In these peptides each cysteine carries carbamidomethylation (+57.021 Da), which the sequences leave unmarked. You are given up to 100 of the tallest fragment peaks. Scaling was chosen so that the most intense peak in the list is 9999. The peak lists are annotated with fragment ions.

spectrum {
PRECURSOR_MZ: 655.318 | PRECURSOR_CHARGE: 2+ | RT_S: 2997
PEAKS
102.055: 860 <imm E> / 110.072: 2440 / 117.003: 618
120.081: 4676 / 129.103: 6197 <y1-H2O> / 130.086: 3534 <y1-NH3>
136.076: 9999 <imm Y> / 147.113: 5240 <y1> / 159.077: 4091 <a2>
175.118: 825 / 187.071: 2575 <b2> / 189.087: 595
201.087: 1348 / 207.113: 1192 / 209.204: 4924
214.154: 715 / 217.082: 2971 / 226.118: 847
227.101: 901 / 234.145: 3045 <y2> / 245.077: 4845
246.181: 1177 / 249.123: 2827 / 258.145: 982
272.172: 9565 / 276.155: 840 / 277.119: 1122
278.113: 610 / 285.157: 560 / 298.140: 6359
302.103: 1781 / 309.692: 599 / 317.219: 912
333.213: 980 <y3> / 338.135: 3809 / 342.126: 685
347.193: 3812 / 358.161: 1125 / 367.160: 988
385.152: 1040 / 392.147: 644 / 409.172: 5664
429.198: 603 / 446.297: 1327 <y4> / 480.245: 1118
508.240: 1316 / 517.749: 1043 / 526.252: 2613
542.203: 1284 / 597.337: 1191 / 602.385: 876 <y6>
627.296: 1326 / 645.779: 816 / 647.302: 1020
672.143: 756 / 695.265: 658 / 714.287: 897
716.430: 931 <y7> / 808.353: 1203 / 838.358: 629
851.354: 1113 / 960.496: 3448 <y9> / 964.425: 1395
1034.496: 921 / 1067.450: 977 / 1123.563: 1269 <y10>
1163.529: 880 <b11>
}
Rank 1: DAYDENGVLVSK
Probability: 0.99
Other candidates: none in contention
Modified residues: none
Formula: C56H88N14O22
Monoisotopic mass: 1308.6198 Da
Bonds covered: 8 of 11
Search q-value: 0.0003

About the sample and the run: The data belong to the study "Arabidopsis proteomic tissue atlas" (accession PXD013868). Sample source (organism): Arabidopsis thaliana. Recorded for this sample: strain: Columbia-0; genotype: wild type. Cleaved with trypsin. Note that the data were acquired on Q Exactive HF with HCD fragmentation.